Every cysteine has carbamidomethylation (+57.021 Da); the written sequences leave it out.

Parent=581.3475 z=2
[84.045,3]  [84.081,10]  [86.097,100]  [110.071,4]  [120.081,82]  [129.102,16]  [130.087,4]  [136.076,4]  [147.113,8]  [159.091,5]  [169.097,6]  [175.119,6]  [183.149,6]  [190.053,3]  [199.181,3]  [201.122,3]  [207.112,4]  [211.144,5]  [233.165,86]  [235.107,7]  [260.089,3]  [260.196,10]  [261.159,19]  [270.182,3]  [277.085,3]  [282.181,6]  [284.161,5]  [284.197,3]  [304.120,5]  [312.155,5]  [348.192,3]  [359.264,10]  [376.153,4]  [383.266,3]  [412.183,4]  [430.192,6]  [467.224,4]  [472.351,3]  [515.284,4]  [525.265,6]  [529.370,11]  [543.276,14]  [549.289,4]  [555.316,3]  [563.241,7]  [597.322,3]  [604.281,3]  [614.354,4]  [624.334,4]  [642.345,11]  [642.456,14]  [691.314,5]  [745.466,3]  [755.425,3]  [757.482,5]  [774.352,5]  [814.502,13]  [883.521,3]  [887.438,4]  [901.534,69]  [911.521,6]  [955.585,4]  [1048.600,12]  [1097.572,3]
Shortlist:
1. LFSGDLGLVLK (0.99)
Chemical formula: C55H92N12O15; Monoisotopic mass: 1160.6805 Da; Share of listed intensity explained: 73%
Peaks accounted for:
  84.081 Imm-K-17
  86.097 Imm-L/I
  120.081 Imm-F
  129.102 y1-18
  130.087 y1-17
  147.113 y1
  207.112 internal-FS-28
  233.165 a2
  235.107 internal-FS
  260.089 internal-SGD
  260.196 y2
  261.159 b2
  270.182 internal-GLV
  284.197 internal-LGL
  348.192 b3
  359.264 y3
  383.266 internal-LGLV
  472.351 y4
  529.370 y5
  642.456 y6
  757.482 y7
  814.502 y8
  883.521 y9-18
  901.534 y9
  1048.600 y10
Likely co-fragmented peptide: M[Oxidation]EVPALIKDFPLLM[Oxidation]SHYER/4 at m/z 581.05, with y1 175.119, b2 277.085, b3 376.153, y3 467.224, y4 604.281, y5 691.314

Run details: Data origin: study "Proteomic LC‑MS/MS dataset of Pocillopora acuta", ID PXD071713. Sample species: Pocillopora acuta. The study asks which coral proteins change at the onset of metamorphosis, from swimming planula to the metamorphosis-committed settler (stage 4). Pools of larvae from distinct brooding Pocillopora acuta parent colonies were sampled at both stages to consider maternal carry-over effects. The sample: material: whole larvae (pool of 10); time: stage 4 settler. Proteins were proteolysed with trypsin. Spectra were recorded on Q Exactive HF using HCD fragmentation.